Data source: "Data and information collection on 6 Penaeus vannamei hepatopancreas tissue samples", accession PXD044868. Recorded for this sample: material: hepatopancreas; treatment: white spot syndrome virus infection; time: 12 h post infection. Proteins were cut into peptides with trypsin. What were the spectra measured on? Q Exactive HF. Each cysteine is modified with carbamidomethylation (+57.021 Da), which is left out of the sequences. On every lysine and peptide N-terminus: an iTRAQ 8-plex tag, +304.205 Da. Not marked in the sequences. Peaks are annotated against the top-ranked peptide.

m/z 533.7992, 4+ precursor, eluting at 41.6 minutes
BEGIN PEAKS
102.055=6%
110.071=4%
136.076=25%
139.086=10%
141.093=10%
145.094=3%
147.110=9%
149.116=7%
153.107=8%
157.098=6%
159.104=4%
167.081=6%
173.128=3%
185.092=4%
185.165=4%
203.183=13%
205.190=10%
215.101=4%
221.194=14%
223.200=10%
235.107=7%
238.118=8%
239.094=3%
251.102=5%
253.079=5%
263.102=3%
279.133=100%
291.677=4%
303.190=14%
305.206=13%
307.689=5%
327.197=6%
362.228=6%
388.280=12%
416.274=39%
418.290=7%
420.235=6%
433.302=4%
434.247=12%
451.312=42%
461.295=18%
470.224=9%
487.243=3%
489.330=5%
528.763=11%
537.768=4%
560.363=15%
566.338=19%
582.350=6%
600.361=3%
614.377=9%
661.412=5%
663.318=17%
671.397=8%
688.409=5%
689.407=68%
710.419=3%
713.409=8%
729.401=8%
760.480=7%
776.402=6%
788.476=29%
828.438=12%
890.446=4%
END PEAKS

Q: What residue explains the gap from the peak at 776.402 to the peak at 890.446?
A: The residue matching the gap of 114.044 is asparagine (N), residue mass 114.043.

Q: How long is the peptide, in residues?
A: The peptide is 14 residues long.

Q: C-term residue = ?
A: Lysine, K.

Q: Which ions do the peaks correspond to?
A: 451.312 y1 +K, 614.377 y2 +Y, 307.689 y2++, 729.401 y3 +D, 434.247 b1 +E, 663.318 b4 +GGD, 776.402 b5 +L, 890.446 b6 +N, 433.302 y1-H2O, 102.055 Imm-E, 136.076 Imm-Y

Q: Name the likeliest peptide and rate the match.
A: EGGDLNTTVLVDYK
Chance of being right: 99%

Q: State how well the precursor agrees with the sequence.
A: Using the theoretical m/z of 533.7978, one obtains an error of +2.6 ppm.